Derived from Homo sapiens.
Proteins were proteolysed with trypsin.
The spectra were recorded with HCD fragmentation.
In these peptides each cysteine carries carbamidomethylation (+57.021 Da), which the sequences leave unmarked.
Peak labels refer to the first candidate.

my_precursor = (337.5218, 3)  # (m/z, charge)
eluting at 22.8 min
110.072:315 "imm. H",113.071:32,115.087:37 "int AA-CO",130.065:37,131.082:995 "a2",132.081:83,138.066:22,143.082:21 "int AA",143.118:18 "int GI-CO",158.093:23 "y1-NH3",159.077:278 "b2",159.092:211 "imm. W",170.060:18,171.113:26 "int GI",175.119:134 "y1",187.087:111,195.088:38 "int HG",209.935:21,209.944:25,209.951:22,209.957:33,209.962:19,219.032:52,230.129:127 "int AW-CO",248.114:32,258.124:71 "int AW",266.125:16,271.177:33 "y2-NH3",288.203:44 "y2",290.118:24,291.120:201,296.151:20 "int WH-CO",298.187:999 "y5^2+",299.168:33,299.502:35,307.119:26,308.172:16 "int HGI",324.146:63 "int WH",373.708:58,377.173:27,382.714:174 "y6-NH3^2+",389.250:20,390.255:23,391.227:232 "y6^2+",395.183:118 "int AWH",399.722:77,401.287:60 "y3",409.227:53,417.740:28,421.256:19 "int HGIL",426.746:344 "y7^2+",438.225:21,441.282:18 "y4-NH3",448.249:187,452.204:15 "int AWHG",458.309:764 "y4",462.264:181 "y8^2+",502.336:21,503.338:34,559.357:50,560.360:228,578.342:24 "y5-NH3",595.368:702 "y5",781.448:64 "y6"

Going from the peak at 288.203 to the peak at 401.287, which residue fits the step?
Delta = 113.084; match: leucine or isoleucine (L/I) (residue mass 113.084).

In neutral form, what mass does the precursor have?
First m/z − 1.00728, then × 3: 1009.544 Da.

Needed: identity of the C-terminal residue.
The residue is arginine (R).

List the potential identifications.
SAAWHGILR
ID confidence: 99%

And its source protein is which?
Nuclear apoptosis-inducing factor 1 (NAIF1, Q69YI7), residues 45 to 53.